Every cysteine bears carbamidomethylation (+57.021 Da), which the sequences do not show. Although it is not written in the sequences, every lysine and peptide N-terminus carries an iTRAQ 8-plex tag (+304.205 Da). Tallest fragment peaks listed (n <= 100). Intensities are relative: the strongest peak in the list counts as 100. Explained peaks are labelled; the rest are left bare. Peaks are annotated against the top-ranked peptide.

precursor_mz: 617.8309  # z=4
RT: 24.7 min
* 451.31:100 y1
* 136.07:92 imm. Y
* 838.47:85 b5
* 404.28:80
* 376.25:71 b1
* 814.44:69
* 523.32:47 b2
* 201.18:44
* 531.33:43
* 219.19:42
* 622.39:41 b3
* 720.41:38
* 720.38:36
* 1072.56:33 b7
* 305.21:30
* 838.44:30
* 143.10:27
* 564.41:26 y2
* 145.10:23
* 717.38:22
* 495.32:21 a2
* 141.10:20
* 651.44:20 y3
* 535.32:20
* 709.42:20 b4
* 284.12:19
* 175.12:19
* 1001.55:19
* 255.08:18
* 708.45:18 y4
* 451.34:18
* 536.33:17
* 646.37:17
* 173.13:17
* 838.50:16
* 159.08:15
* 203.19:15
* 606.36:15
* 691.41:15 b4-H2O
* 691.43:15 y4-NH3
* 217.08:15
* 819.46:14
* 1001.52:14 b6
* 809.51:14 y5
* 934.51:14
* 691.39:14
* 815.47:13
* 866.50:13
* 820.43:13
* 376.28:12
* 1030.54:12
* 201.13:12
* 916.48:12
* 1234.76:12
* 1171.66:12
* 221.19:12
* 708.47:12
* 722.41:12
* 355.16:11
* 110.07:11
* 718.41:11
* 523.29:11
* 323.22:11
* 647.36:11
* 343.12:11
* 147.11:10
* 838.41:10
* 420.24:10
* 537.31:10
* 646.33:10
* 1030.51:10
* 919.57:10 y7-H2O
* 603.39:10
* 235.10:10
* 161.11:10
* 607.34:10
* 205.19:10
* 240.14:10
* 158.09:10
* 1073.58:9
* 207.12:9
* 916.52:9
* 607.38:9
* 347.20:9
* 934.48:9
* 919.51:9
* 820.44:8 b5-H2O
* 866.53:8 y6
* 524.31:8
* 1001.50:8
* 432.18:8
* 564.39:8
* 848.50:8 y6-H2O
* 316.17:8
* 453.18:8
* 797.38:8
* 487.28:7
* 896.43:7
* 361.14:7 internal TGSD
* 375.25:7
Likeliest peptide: AFVSEYAVTGSDAGTGSLK
Assignment confidence: 0.99
Also possible: nothing close
Elemental formula: C95[13C]14H174N26[15N]2O36
Theoretical neutral mass: 2467.3056 Da
Precursor mass error: -4.5 ppm
Explained intensity: 35%
Backbone bonds with an ion: 13 of 18
Probable second peptide in the scan: VMANVDTPADALTAR, charge 3, m/z 617.00; its peaks: 175.12 -> y1, 347.20 -> y3, 531.33 -> y5, 535.32 -> b2, 606.36 -> b3, 814.44 -> y8

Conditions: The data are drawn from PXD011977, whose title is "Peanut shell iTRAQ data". The sample originates from Arachis hypogaea. Recorded for this sample: run type: fraction series; material: shell; extract: high-pH reversed-phase peptide fraction; itraq channels: mixed treatment conditions. The peptides come from proteins digested with trypsin. The instrument used was TripleTOF 5600.